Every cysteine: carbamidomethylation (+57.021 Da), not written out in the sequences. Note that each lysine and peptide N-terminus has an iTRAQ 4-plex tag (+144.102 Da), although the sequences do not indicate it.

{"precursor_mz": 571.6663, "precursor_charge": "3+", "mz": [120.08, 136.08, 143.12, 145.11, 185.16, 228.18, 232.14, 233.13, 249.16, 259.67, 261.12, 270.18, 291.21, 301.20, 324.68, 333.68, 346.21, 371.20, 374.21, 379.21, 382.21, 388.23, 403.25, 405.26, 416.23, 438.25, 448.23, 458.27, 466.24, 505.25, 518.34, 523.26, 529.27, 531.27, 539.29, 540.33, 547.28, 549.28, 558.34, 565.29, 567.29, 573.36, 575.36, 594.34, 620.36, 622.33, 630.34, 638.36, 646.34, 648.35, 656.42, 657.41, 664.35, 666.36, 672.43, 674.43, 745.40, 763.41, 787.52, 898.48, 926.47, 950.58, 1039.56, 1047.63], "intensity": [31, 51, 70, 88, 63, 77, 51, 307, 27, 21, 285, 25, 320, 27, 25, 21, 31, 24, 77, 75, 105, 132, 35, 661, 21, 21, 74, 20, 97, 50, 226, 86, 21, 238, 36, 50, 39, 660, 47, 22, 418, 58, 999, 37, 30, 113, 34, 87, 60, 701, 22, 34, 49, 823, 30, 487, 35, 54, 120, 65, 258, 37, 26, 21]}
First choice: SFSTVPYIVGINK
Chance of being right: 99%
PTMs: only the fixed ones
Labelled peaks: 291.21 -> y1 +K, 405.26 -> y2 +N, 518.34 -> y3 +I, 259.67 -> y3(2+), 575.36 -> y4 +G, 674.43 -> y5 +V, 787.52 -> y6 +I, 950.58 -> y7 +Y, 1047.63 -> y8 +P, 232.14 -> b1 +S, 379.21 -> b2 +F, 466.24 -> b3 +S, 567.29 -> b4 +T, 666.36 -> b5 +V, 763.41 -> b6 +P, 926.47 -> b7 +Y, 1039.56 -> b8 +I, 388.23 -> y2-NH3, 558.34 -> y4-NH3, 657.41 -> y5-NH3, 448.23 -> b3-H2O, 549.28 -> b4-H2O, 648.35 -> b5-H2O, 745.40 -> b6-H2O, 438.25 -> a3, 539.29 -> a4, 638.36 -> a5, 898.48 -> a7, 233.13 -> int(PY-CO), 261.12 -> int(PY), 270.18 -> int(IVG), 374.21 -> int(PYI), 120.08 -> imm. F, 136.08 -> imm. Y, 145.11 -> whole tag

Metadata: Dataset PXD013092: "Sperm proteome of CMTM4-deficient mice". The sample is from Mus musculus. Sample details: material: sperm; itraq mix: Cmtm4 knockout and wild type. Protein cleavage by trypsin. Tandem mass spectra were obtained on Q Exactive.